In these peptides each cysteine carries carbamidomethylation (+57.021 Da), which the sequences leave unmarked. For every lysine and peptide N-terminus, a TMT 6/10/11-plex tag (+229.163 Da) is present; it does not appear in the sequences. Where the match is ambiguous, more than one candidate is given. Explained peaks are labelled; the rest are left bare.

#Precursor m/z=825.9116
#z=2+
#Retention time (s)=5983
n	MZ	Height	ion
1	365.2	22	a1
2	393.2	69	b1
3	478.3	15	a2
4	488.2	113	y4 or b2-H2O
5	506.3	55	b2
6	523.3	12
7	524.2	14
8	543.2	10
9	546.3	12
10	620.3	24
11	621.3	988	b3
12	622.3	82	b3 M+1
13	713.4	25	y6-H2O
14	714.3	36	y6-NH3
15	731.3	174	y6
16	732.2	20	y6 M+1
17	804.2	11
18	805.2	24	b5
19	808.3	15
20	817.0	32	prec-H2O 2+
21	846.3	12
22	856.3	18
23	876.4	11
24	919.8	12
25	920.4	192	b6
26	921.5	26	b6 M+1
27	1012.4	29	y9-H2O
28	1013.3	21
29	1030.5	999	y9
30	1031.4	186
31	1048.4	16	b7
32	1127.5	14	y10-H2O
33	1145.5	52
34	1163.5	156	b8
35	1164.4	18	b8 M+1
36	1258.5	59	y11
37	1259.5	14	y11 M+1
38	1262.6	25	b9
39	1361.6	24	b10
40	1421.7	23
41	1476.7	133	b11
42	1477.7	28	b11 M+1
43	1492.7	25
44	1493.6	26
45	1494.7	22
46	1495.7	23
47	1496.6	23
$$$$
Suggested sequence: YLDPSDQDVVDR
Conf.: 0.99
Mods: only the fixed ones | Chemical formula: C68[13C]4H112N17[15N]O26 | Error: -0.8 ppm | Matched intensity: 86% | Backbone bonds with an ion: 10 of 11 | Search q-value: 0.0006 | Protein's organism: Mus musculus | Stretches of unproven order: P4-S5

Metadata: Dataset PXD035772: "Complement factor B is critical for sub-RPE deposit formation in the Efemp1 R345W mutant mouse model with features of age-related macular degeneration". The sample comes from Mus musculus. The proteins underwent trypsin digestion. Mass spectrometer Orbitrap Fusion Lumos, fragmentation CID. Low-resolution MS/MS; allow 0.5 m/z on fragment masses.